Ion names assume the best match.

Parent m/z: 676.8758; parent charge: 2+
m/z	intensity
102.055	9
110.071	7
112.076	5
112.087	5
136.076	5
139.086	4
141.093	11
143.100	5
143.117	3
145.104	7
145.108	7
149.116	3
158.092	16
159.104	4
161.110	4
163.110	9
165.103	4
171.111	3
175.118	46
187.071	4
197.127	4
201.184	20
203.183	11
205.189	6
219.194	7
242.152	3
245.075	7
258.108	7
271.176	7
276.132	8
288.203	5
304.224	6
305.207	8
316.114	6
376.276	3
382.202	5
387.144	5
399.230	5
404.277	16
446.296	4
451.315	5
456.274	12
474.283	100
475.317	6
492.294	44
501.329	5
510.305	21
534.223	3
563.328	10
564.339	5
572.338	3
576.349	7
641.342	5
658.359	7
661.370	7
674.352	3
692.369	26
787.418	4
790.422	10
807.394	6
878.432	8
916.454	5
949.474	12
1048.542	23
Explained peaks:
y1 +R	175.118
y2 +L	288.203
y4 +FQ	563.328
y5 +E	692.369
y6 +D	807.394
y7 +A	878.432
y8 +A	949.474
b1 +(+304.21)-V	404.277
b2 +A	475.317
b5 +ADE	790.422
y1-NH3	158.092
y2-NH3	271.176
y3-NH3	399.230
y5-H2O	674.352
internal-AAD	258.108
internal-ADE	316.114
Imm-E	102.055
Imm-R-NH3	112.087
Likeliest peptide: (+304.21)-VAADEFQLR
Confidence: near certain
Calculated monoisotopic mass: 1351.7403 Da
Precursor mass error: -2.4 ppm
Intensity explained: 32%
Source protein: Carbamoyl-phosphate synthase (glutamine-hydrolyzing) (PTTT1_LOCUS19455, A0A8J9TBH4)
Measured neutral mass: 1351.737 Da

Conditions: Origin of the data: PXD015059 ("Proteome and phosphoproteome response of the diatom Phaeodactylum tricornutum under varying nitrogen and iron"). Taxon: Phaeodactylum tricornutum. The sample: material: cells. Protein cleavage by trypsin. The instrument in this experiment was LTQ Orbitrap Velos.